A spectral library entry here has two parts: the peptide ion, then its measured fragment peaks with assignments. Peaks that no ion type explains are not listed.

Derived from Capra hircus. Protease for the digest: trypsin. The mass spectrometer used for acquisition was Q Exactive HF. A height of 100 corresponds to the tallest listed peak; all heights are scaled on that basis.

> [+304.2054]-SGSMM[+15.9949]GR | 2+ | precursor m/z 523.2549
104.053 11 imm. M
112.087 10 imm. R-NH3
158.092 21 y1-NH3
175.119 19 y1
215.113 9 y2-NH3
232.140 13 y2
315.175 6 y3-CH4SO
364.244 2 a1
392.242 8 b1
446.219 4 y4-CH4SO
449.265 6 b2
491.257 100 precursor-CH4SO 2+
508.299 9 a3
518.285 7 b3-H2O
533.251 5 y5-CH4SO
536.295 20 b3
590.272 15 y6-CH4SO
639.344 5 a4
649.321 5 b4-H2O
654.270 2 y6
667.334 14 b4
750.375 4 b5-CH4SO
807.391 3 b6-CH4SO
Probability: 95%

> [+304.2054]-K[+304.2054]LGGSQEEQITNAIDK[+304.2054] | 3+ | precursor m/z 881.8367
101.071 20 imm. Q
102.055 7 imm. E
158.092 6 int(NA-CO)
186.086 6 int(NA)
216.098 18 int(SQ)
240.099 6 int(QE-H2O)
258.109 10 int(QE)
287.135 15 int(TNA)
305.209 34 cleaved tag
369.256 41 b1 2+
387.150 7 int(QEE)
400.220 5 int(ITNA)
425.798 20 b2 2+
433.305 5 y1-H2O
451.314 90 y1
454.308 11 b3 2+
482.819 11 b4 2+
526.337 11 b5 2+
566.341 61 y2
581.360 8 b6-H2O 2+
590.365 40 b6 2+
654.886 63 b7 2+
679.426 32 y3
709.505 5 a1
710.900 7 b8-NH3 2+
719.408 90 b8 2+
737.505 47 b1
750.462 21 y4
774.433 11 b9-H2O 2+
774.930 15 b9-NH3 2+
783.437 100 b9 2+
831.472 6 b10-NH3 2+
839.981 11 b10 2+
850.593 16 b2
864.505 19 y5
907.615 7 b3
939.011 7 b12-NH3 2+
947.534 10 b12 2+
964.636 6 b4
965.552 35 y6
1078.637 10 y7
1179.720 7 b6
1308.753 9 b7
1437.811 10 b8
Probability: 99%